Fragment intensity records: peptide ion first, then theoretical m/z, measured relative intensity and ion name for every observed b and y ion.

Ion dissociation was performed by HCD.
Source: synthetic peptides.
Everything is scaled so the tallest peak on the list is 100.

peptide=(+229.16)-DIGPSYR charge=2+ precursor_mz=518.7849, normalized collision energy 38
	175.119[100] y1
	338.182[8] y2
	345.197[98] b1
	425.214[2] y3
	458.281[32] b2
	515.303[89] b3
	522.267[11] y4
	579.289[28] y5
	612.355[5] b4
	692.373[95] y6
	699.387[58] b5
	862.451[11] b6

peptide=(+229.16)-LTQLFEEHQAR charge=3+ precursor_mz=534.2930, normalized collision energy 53
	175.119[48] y1
	246.156[21] y2
	256.140[9] y4++
	343.254[100] b1
	374.215[23] y3
	444.302[73] b2
	511.274[18] y4
	572.361[52] b3
	640.316[5] y5
	685.445[8] b4
	769.359[4] y6
	832.513[1] b5
	916.427[2] y7

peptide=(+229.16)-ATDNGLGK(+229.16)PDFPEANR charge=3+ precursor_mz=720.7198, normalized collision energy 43
	175.119[42] y1
	245.124[5] y4++
	289.162[5] y2
	301.207[29] b1
	360.199[38] y3
	402.255[10] b2
	489.242[4] y4
	517.282[48] b3
	586.294[21] y5
	608.359[19] b8++
	631.325[12] b4
	651.854[2] y9++
	680.365[3] y10++
	688.346[26] b5
	714.398[32] b10++
	733.363[100] y6
	765.417[3] y12++
	787.933[3] b11++
	801.430[11] b6
	822.439[3] y13++
	836.459[1] b12++
	848.390[4] y7
	858.452[12] b7
	945.442[21] y8
	993.520[1] b15++
	1359.722[2] y10

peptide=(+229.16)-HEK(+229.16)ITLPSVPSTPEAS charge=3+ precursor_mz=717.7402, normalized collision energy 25
	177.087[6] y2
	403.182[52] y4
	504.230[4] y5
	534.334[2] b5++
	590.876[16] b6++
	682.919[10] b8++
	688.315[17] y7
	732.453[100] b9++
	780.979[2] b10++
	824.495[13] b11++
	875.019[65] b12++
	971.468[1] y10
	988.067[12] b14++
	1180.745[5] b6
	1463.899[2] b9

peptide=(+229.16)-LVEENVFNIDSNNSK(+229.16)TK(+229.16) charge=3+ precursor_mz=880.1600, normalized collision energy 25
	343.254[18] b1
	376.276[11] y1
	417.794[3] y3++
	442.323[14] b2
	461.310[6] y4++
	477.323[7] y2
	518.332[6] y5++
	571.365[10] b3
	575.353[5] y6++
	618.869[100] y7++
	700.408[8] b4
	732.925[6] y9++
	789.946[9] y10++
	814.451[7] b5
	834.581[2] y3
	863.480[19] y11++
	913.519[19] b6
	921.613[4] y4
	970.036[12] y13++
	1034.557[15] y14++
	1081.578[7] b15++
	1099.079[20] y15++
	1132.102[8] b16++
	1148.613[25] y16++
	1174.631[6] b8
	1236.731[3] y7
	1287.715[3] b9
	1402.742[25] b10

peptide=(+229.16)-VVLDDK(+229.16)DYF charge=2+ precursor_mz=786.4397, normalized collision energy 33
	329.239[43] b1
	428.307[25] b2
	541.391[11] b3
	564.855[6] b6++
	622.369[100] b7++
	656.418[29] b4
	703.900[16] b8++
	771.445[29] b5
	801.434[28] y4
	916.461[20] y5
	1031.488[8] y6
	1144.572[13] y7
	1243.641[19] y8

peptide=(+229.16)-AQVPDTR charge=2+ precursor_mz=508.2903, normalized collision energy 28
	175.119[3] y1
	276.167[100] y2
	301.207[2] b1
	429.266[4] b2
	528.334[11] b3
	740.414[68] b5

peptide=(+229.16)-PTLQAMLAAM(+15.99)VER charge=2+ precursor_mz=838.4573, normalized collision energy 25
	175.119[100] y1
	304.162[14] y2
	428.271[32] b2
	541.355[72] b3
	621.302[20] y5
	669.413[48] b4
	692.340[20] y6
	740.450[36] b5
	805.424[24] y7
	871.491[23] b6
	936.464[20] y8
	984.575[29] b7
	1007.501[27] y9
	1055.612[40] b8
	1126.649[23] b9
	1135.560[32] y10
	1248.644[23] y11
	1501.796[27] b12

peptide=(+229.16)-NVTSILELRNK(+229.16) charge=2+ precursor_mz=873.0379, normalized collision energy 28
	344.213[100] b1
	376.276[84] y1
	443.282[67] b2
	490.319[27] y2
	544.329[36] b3
	601.377[8] y8++
	628.382[19] b9++
	631.361[40] b4
	646.420[17] y3
	685.404[10] b10++
	744.445[58] b5
	759.504[89] y4
	857.529[32] b6
	888.546[19] y5
	986.572[54] b7
	1001.630[32] y6
	1099.656[13] b8
	1114.715[11] y7
	1201.747[37] y8
	1255.757[15] b9
	1302.794[100] y9
	1401.863[42] y10

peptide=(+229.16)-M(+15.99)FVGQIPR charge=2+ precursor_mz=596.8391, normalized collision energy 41
	175.119[66] y1
	272.172[100] y2
	377.206[18] b1
	385.256[13] y3
	513.314[10] y4
	524.274[15] b2
	570.336[39] y5
	623.342[16] b3
	669.404[34] y6
	680.364[16] b4
	808.422[31] b5
	816.473[77] y7

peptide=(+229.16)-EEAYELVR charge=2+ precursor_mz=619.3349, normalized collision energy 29
	175.119[98] y1
	274.187[5] y2
	359.213[24] b1
	387.271[53] y3
	488.255[25] b2
	516.314[3] y4
	559.292[21] b3
	679.377[8] y5
	722.356[24] b4
	750.414[26] y6
	851.398[100] b5
	879.457[22] y7
	964.482[73] b6
	1063.551[43] b7

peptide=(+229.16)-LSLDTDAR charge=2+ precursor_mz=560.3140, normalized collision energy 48
	175.119[32] y1
	246.156[100] y2
	343.254[11] b1
	361.183[1] y3
	430.286[12] b2
	462.231[6] y4
	543.370[4] b3
	658.397[9] b4
	874.472[2] b6